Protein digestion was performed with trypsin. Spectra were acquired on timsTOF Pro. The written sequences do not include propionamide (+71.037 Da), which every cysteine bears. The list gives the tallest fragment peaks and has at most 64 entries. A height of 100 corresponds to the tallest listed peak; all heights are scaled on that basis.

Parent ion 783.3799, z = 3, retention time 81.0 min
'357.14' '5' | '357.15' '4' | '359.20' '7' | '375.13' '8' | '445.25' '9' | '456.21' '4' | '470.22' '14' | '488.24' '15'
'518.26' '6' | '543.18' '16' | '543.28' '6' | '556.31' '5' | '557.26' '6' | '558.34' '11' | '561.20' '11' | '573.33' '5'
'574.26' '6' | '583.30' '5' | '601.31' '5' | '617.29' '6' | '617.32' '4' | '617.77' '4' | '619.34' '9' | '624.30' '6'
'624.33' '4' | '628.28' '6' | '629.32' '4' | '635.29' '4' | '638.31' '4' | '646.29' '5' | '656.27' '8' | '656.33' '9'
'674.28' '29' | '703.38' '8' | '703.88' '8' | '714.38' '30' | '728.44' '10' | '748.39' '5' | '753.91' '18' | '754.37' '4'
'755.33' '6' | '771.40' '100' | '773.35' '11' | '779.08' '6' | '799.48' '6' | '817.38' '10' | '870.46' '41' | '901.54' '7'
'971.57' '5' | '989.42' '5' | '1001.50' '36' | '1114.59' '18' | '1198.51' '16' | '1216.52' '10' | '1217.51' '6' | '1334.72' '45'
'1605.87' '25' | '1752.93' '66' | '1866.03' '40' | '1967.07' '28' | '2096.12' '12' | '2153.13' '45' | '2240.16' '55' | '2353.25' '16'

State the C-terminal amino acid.
Arginine, R.

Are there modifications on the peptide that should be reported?
Nope.

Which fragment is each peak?
375.13 int(CEA); 518.26 y4; 543.18 b5-H2O; 561.20 b5; 601.31 y11 2+; 617.32 y5; 656.27 b6-H2O; 674.28 b6; 714.38 y6; 754.37 y7-NH3; 755.33 b7-H2O; 771.40 y7; 773.35 b7; 870.46 y8; 989.42 b9; 1001.50 y9; 1114.59 y10; 1216.52 b12-H2O

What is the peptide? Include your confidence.
EGCEAIVDTGTSLMVGPVDEVR - almost certain, 99%

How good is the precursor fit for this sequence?
The m/z should be 783.3751 in theory, so the error is +6.1 ppm.

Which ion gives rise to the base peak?
The signal at m/z 771.40 is annotated y7: the last 7 residues (GPVDEVR), charge 1+.

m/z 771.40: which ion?
Peak m/z 771.40 -> y7: the last 7 residues (GPVDEVR), charge 1+.